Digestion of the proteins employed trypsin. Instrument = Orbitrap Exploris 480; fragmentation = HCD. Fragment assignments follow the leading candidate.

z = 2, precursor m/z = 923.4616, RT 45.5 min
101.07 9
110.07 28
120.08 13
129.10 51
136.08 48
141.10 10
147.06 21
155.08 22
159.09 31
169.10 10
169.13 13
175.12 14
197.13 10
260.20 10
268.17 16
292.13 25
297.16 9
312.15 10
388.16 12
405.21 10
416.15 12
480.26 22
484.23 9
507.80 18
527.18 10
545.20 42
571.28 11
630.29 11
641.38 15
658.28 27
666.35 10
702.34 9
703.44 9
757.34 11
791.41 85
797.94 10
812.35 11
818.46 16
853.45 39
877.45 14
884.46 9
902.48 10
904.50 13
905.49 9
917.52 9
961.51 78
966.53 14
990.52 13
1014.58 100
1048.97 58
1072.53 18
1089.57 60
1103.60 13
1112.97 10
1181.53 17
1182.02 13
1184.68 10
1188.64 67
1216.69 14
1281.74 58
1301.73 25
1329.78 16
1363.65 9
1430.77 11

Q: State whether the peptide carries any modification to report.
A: None.

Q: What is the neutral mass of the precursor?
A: 1844.909 Da; that is (m/z − 1.00728) times 2.

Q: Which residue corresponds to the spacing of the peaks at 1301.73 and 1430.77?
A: For a gap of 129.04, the match is glutamate (E), with residue mass 129.04.

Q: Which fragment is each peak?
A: 101.07 is imm Q; 120.08 is imm F; 159.09 is imm W; 175.12 is y1; 268.17 is int GLP; 312.15 is int PVD; 388.16 is a4; 416.15 is b4; 480.26 is y4; 527.18 is b5-18; 545.20 is b5; 630.29 is a6; 658.28 is b6; 757.34 is b7; 791.41 is y7; 904.50 is y8; 961.51 is y9; 1072.53 is y10-17; 1089.57 is y10; 1188.64 is y11; 1301.73 is y12; 1430.77 is y13

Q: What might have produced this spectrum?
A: DGGWEIVQGLPVDAFSR
Est. probability: 99%
Could also be: none

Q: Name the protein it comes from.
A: Malate dehydrogenase (mdh, B2UKY5), residues 290 to 306.

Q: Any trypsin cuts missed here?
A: None present.

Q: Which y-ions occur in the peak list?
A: y1, y4, y7, y8, y9, y10, y11, y12 and y13.

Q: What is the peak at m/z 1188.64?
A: m/z 1188.64 is assigned as y11, that is, the last 11 residues (VQGLPVDAFSR), charge 1+.